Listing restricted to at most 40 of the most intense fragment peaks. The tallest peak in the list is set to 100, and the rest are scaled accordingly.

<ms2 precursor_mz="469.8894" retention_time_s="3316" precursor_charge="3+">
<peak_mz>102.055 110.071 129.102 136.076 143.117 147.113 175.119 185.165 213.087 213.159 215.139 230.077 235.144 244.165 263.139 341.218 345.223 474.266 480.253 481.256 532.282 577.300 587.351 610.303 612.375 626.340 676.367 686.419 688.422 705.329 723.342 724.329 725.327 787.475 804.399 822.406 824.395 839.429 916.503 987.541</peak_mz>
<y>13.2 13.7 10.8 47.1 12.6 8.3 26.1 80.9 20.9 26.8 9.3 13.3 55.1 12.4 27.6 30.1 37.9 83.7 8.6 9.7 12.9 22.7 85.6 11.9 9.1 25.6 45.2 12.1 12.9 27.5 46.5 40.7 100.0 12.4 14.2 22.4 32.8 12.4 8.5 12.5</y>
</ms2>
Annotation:
y_1 147.113
y_2 244.165
y_3 341.218
y_9^2 532.282
b_2 230.077
y_1-H2O 129.102
imm H 110.071
imm Y 136.076
ID: NDDPDYPLHPPK [fairly confident]
Calculated monoisotopic mass: 1406.6466 Da
Mass error: -0.2 ppm
Matched intensity: 13%
Bond coverage: 5 of 11
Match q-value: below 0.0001
Order not shown by the fragments: N1-D2, P4-H9
Likely also present: VQGHAETVLEAVR, 3+, precursor 470.26. Ions: y_1 175.119, y_3 345.223, y_4 474.266, y_5 587.351, y_6 686.419, b_7 723.342, b_8 822.406, y_8 916.503, y_9 987.541

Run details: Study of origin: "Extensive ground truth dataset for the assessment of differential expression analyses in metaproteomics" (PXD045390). Proteolytic enzyme: trypsin. For these measurements the instrument was Orbitrap Exploris 480 and fragmentation was done by HCD.